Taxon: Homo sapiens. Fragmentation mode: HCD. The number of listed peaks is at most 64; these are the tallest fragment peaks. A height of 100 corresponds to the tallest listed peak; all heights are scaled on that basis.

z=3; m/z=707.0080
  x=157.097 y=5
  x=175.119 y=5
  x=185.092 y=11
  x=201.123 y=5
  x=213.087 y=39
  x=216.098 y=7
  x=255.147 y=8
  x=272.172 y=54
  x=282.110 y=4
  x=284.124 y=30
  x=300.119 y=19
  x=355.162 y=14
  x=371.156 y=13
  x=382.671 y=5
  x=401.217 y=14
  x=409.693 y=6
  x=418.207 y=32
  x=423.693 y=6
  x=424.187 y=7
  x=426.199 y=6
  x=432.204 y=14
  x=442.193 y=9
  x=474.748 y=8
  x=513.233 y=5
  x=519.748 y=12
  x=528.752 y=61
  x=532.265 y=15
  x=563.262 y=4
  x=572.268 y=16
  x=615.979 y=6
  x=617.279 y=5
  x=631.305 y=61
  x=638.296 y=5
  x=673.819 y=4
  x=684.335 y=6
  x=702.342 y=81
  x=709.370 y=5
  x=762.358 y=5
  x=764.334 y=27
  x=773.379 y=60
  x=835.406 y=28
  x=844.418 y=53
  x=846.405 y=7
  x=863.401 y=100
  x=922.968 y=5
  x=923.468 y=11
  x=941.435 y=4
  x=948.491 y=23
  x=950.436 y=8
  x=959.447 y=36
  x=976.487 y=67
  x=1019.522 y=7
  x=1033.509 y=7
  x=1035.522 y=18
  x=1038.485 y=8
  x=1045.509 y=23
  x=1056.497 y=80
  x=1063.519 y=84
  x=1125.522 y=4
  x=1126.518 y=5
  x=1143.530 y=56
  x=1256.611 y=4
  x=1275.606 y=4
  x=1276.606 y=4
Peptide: TNYRDNVISPDAAATEEPR
Certainty: 0.99
Chemical formula: C88H139N27O34
Matched intensity: 90%
Source protein: Protocadherin-12 (PCDH12, Q9NPG4)
Position in protein: 1067-1085
Organism: Homo sapiens
Peak annotations: 157.10 internal SP-28 | 175.12 y1 | 185.09 internal SP | 201.12 internal IS | 213.09 internal PD | 216.10 b2 | 255.15 y2-17 | 272.17 y2 | 282.11 internal SPD-18 | 284.12 internal PDA | 300.12 internal SPD | 355.16 internal PDAA | 371.16 internal SPDA | 382.67 b6^2+ | 401.22 y3 | 423.69 b7-17^2+ | 426.20 internal PDAAA | 432.20 b7^2+ | 513.23 y4-17 | 519.75 y10-18^2+ | 528.75 y10^2+ | 532.27 b9^2+ | 563.26 y11-18^2+ | 572.27 y11^2+ | 631.31 y5 | 673.82 b12^2+ | 684.34 y6-18 | 702.34 y6 | 764.33 b6 | 773.38 y7 | 835.41 a7 | 844.42 y8 | 863.40 b7 | 941.44 y9-18 | 948.49 a8 | 959.45 y9 | 976.49 b8 | 1035.52 a9 | 1038.49 y10-18 | 1045.51 b9-18 | 1056.50 y10 | 1063.52 b9 | 1125.52 y11-18 | 1126.52 y11-18 M+1 | 1143.53 y11 | 1256.61 y12 | 1275.61 b11 | 1276.61 b11 M+1